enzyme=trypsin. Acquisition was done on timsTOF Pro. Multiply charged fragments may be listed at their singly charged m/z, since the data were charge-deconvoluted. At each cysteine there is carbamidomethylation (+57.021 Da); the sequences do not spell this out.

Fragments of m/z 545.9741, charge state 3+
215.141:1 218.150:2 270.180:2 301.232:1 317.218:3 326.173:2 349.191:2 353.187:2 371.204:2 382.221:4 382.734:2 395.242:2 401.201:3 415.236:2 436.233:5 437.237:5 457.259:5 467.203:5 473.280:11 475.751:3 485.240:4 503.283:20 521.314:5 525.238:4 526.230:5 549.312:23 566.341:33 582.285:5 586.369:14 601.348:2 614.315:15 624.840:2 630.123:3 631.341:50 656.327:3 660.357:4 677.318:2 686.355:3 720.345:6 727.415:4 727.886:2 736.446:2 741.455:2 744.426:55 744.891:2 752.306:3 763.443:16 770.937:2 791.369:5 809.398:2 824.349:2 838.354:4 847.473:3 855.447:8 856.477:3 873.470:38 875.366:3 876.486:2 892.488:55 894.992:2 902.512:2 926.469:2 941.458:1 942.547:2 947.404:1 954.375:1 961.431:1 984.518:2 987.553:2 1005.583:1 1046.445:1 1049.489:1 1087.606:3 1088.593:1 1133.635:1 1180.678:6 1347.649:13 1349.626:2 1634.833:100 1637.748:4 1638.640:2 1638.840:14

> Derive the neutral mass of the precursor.
It comes to 1634.900 Da, via (m/z − 1.00728) × 3.

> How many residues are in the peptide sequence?
14 residues in total.

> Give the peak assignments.
218.150 → y_2
317.218 → y_3
382.221 → b_6(2+)
436.233 → b_4
437.237 → y_8(2+)
503.283 → y_5
549.312 → b_5
614.315 → y_6-NH3
624.840 → b_10(2+)
631.341 → y_6
660.357 → b_11(2+)
744.426 → y_7
763.443 → b_6
855.447 → y_8-H2O
873.470 → y_8
892.488 → b_7
987.553 → b_8-H2O
1005.583 → b_8
1087.606 → y_9
1133.635 → b_9

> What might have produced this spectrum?
1. HQAVLK(+86.04)EIQDAVAK: 0.90

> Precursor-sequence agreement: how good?
m/z calculated: 545.9737. Resulting error: +0.8 ppm.

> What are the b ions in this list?
b4, b5, b6, b7, b8, b9, b10 and b11.

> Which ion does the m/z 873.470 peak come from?
The identity of the m/z 873.470 peak is y_8: the last 8 residues (EIQDAVAK), charge 1+.

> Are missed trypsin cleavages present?
No site was missed.